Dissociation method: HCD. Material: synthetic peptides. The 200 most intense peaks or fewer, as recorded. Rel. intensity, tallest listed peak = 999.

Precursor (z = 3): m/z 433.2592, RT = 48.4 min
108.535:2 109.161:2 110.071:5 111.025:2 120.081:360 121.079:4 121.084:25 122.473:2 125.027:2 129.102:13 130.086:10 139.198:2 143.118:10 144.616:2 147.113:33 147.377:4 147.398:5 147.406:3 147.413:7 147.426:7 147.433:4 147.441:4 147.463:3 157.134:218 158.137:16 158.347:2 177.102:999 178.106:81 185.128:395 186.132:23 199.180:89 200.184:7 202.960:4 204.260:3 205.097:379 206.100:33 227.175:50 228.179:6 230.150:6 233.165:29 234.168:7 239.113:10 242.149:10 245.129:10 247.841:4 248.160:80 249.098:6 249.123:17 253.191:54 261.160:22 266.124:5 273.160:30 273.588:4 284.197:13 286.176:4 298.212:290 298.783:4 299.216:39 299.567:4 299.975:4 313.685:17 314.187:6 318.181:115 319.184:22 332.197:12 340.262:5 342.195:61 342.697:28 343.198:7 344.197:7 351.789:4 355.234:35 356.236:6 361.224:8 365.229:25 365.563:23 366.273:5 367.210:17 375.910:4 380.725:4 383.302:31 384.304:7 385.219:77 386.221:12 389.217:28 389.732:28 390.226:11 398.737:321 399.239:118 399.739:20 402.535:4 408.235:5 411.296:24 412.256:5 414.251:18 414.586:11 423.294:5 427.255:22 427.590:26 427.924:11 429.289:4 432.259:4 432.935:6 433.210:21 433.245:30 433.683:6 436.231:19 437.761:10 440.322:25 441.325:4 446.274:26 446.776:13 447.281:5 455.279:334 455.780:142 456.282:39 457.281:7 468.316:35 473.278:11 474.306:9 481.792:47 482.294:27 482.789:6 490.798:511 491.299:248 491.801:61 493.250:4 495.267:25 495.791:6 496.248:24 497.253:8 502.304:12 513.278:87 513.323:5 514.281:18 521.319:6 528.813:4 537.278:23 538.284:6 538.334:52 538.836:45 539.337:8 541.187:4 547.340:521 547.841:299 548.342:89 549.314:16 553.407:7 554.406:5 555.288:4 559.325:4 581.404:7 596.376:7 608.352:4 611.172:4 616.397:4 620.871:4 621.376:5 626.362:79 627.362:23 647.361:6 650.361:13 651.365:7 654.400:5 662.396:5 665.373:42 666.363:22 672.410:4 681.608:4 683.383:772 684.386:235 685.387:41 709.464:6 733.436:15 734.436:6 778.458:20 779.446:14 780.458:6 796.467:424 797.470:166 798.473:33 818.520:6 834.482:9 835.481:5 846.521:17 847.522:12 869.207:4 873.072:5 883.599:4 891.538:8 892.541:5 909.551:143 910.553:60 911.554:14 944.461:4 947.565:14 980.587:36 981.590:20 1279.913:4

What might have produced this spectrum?
GFLALLGLQHTK
Estimated probability: 99%

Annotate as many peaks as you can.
{"110.071": "immonium H", "120.081": "immonium F", "121.084": "immonium F M+1", "129.102": "y(1)-H2O", "130.086": "y(1)-NH3", "147.113": "y(1)", "157.134": "internal LA-CO", "158.137": "internal LA-CO M+1", "177.102": "a(2)", "178.106": "a(2) M+1", "185.128": "internal LA", "186.132": "internal LA M+1", "199.180": "internal LL-CO", "200.184": "internal LL-CO M+1", "205.097": "b(2)", "206.100": "b(2) M+1", "227.175": "internal LL", "228.179": "internal LL M+1", "230.150": "y(2)-H2O", "233.165": "internal FL-CO", "234.168": "internal FL-CO M+1", "239.113": "internal HT", "242.149": "internal LQ", "248.160": "y(2)", "261.160": "internal FL", "266.124": "internal QH", "284.197": "internal LLG", "298.212": "internal LAL", "299.216": "internal LAL M+1", "313.685": "y(5)++", "314.187": "y(5)++ M+1", "318.181": "b(3)", "319.184": "b(3) M+1", "332.197": "internal FLA", "342.195": "y(6)++", "342.697": "y(6)++ M+1", "343.198": "y(6)++ M+2", "355.234": "internal ALLG", "356.236": "internal ALLG M+1", "361.224": "a(4)", "365.229": "y(10)+++", "365.563": "y(10)+++ M+1", "367.210": "y(3)-H2O", "385.219": "y(3)", "386.221": "y(3) M+1", "389.217": "b(4)", "389.732": "y(7)-H2O++", "390.226": "y(7)-NH3++", "398.737": "y(7)++", "399.239": "y(7)++ M+1", "399.739": "y(7)++ M+2", "411.296": "internal LALL", "412.256": "internal LGLQ", "414.251": "y(11)+++", "414.586": "y(11)+++ M+1", "427.255": "parent-H2O+++", "427.590": "parent-H2O+++ M+1", "427.924": "parent-H2O+++ M+2", "436.231": "internal GLQH", "446.274": "y(8)-H2O++", "446.776": "y(8)-H2O++ M+1", "447.281": "y(8)-H2O++ M+2", "455.279": "y(8)++", "455.780": "y(8)++ M+1", "456.282": "y(8)++ M+2", "474.306": "a(5)", "481.792": "y(9)-H2O++", "482.294": "y(9)-H2O++ M+1", "490.798": "y(9)++", "491.299": "y(9)++ M+1", "491.801": "y(9)++ M+2", "495.267": "y(4)-H2O", "496.248": "y(4)-NH3", "497.253": "y(4)-NH3 M+1", "502.304": "b(5)", "513.278": "y(4)", "514.281": "y(4) M+1", "538.334": "y(10)-H2O++", "538.836": "y(10)-H2O++ M+1", "539.337": "y(10)-H2O++ M+2", "547.340": "y(10)++", "547.841": "y(10)++ M+1", "548.342": "y(10)++ M+2", "608.352": "y(5)-H2O", "620.871": "y(11)++", "621.376": "y(11)++ M+1", "626.362": "y(5)", "627.362": "y(5) M+1", "654.400": "b(7)-H2O", "665.373": "y(6)-H2O", "666.363": "y(6)-NH3", "672.410": "b(7)", "683.383": "y(6)", "684.386": "y(6) M+1", "685.387": "y(6) M+2", "778.458": "y(7)-H2O", "779.446": "y(7)-NH3", "796.467": "y(7)", "797.470": "y(7) M+1", "798.473": "y(7) M+2", "891.538": "y(8)-H2O", "892.541": "y(8)-H2O M+1", "909.551": "y(8)", "910.553": "y(8) M+1", "911.554": "y(8) M+2", "980.587": "y(9)", "981.590": "y(9) M+1"}